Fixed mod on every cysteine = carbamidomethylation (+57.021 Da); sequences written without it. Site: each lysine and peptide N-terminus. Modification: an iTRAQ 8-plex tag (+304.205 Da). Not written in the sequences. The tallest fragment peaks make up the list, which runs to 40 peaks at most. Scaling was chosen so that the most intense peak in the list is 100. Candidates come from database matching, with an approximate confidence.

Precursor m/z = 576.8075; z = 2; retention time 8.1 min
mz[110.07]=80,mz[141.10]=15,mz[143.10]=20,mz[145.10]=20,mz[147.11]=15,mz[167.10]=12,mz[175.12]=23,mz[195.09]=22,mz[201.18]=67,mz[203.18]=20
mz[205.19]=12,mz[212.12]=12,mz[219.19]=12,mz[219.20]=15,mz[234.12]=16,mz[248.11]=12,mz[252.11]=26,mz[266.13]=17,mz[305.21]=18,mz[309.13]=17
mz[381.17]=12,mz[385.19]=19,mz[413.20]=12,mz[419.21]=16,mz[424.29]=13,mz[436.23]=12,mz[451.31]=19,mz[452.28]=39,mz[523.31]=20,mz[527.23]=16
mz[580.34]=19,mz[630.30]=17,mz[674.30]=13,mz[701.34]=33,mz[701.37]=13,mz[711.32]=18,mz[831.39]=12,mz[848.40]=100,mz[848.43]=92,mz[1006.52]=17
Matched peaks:
y1	175.12
y3	436.23
y5	630.30
y6	701.34
b1	452.28
b2	523.31
b3	580.34
y3-NH3	419.21
a1	424.29
internal GHN	309.13
imm(H)	110.07
tag ion	305.21
Leading candidate: FAGHNFR [high, 99%]
PTMs: only the fixed ones
Mass error: -12.0 ppm
Bond coverage: 5 of 6
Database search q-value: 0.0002
Protein match: Gamma-enolase (Eno2, P07323)
Observed mass: 1151.600 Da
Order not shown by the fragments: N5-F6

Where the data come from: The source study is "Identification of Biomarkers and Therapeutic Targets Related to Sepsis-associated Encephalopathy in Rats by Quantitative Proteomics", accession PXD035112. The biological material was derived from Rattus norvegicus. Whole brains (3 pooled per tube) lysed in SDS buffer, reduced, alkylated, trypsin digested, iTRAQ 8-plex labelled, high-pH reversed-phase fractionated into 12 fractions, nano-LC C18 with data-dependent acquisition on a TripleTOF 5600. Digestion was done with trypsin. What were the spectra measured on? TripleTOF 5600.